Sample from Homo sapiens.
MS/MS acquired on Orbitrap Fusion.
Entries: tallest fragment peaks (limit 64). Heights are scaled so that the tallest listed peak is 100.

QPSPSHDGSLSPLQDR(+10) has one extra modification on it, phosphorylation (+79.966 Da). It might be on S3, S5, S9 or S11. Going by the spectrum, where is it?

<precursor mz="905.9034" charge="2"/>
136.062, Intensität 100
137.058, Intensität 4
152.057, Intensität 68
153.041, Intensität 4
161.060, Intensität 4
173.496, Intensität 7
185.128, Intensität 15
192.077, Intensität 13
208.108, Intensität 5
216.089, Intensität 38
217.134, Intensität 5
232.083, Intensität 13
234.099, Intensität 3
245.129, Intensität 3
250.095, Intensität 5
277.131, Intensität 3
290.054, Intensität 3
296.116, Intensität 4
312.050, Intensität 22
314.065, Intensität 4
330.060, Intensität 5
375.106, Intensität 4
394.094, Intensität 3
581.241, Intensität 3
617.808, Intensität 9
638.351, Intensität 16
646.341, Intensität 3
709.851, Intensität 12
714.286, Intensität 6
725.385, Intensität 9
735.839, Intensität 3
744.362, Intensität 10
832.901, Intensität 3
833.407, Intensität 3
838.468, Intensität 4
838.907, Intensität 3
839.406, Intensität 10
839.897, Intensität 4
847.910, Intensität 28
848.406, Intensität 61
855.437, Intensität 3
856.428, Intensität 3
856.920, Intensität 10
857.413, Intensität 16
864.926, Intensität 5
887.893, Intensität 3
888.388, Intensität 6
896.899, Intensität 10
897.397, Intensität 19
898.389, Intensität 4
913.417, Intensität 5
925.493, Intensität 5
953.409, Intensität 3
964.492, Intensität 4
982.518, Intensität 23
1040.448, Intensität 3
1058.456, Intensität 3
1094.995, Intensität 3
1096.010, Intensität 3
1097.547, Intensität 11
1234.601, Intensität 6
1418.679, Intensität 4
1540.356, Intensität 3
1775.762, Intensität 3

Supporting ion data: y13^2 at 709.851 and y13 at 1418.679. Fit: S3, not S5. The assignment to S3 agrees with y13^2 at 709.851, y9 at 982.518 and y10 at 1097.547, while the assignment to S9 does not. y13^2 at 709.851, y9 at 982.518 and y10 at 1097.547 can be matched with the modification on S3, but not with it on S11. The site is S3: QPS(ph)PSHDGSLSPLQDR(+10).

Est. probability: 99%
Peak identities: 185.128 y1, 638.351 y5, 725.385 y6, 838.468 y7, 925.493 y8, 982.518 y9, 1097.547 y10, 1234.601 y11, 617.808 y11^2, 1418.679 y13, 709.851 y13^2, 744.362 y14-H3PO4^2, 208.108 b2-H2O, 375.106 b3-H2O, 856.920 precursor-H3PO4^2, 896.899 precursor-H2O^2, 897.397 precursor-NH3^2, 581.241 internal-PSHDGS, 857.413 precursor-H3PO4^2+i